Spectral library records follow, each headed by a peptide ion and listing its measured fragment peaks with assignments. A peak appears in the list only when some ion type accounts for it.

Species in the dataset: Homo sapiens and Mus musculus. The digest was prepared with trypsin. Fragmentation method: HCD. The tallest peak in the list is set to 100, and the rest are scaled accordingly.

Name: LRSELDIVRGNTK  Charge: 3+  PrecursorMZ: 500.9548
129.102=75 y1-H2O
130.086=38 y1-NH3
147.113=43 y1
248.160=9 y2
253.165=13 b2-NH3
357.692=7 b6^2+
385.235=4 y7-H2O^2+
385.728=5 y7-NH3^2+
394.243=72 y7^2+
419.224=6 y4
443.244=3 y8-NH3^2+
486.270=41 b4
494.949=34 prec-H2O^3+
495.280=35 prec-NH3^3+
508.294=7 y9^2+
541.817=11 b9^2+
558.296=8 y5-NH3
570.335=6 b10^2+
575.326=5 y5
599.351=9 b5
616.335=15 y11^2+
627.351=55 b11^2+
657.367=12 y6-NH3
668.869=21 b12-H2O^2+
674.395=16 y6
677.875=47 b12^2+
685.870=8 y12-NH3^2+
686.387=31 a6
714.378=100 b6
770.452=4 y7-NH3
787.475=7 y7
827.461=13 b7
902.510=9 y8
926.531=4 b8
How sure: high